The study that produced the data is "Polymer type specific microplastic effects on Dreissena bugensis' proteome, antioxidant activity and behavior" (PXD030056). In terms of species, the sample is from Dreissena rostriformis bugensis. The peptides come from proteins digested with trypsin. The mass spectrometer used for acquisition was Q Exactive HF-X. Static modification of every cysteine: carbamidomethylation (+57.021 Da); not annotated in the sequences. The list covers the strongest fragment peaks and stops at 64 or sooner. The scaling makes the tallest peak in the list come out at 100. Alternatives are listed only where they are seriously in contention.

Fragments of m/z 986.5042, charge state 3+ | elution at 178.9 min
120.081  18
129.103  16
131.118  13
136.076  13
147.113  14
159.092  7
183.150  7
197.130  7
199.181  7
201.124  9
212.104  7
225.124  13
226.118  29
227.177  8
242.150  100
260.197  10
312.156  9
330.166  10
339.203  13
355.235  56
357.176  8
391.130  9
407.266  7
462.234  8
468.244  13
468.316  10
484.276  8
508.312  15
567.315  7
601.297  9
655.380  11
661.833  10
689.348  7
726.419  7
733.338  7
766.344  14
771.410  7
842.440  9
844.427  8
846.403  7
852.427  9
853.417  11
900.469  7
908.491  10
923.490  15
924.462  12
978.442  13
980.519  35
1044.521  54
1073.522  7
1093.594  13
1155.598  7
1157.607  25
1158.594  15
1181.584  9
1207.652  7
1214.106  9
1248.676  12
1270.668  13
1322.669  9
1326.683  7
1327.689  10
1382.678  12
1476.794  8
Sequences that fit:
- IQLIENMLDKVNEM[Oxidation]IIGGGM[Oxidation]AFTFLK 0.80
- IQLIENM[Oxidation]LDKVNEMIIGGGM[Oxidation]AFTFLK 0.10
The site of the modification is ambiguous.
Ions assigned for the first candidate:
- y1+, 147.113
- y2+, 260.197
- y3+, 407.266
- y4+, 508.312
- y5+, 655.380
- y6+, 726.419
- y10+, 1044.521
- y11+, 1157.607
- b2+, 242.150
- b3+, 355.235
- b4+, 468.316
- b7+, 842.440
- b14++, 844.427
- y1-H2O+, 129.103
- b2-NH3+, 225.124
- parent-H2O+++, 980.519
- internal-LI-CO, 199.181
- internal-LI, 227.177
- internal-IEN, 357.176
- internal-NEM[Oxidation], 391.130
- internal-QLIE, 484.276
- Imm-F, 120.081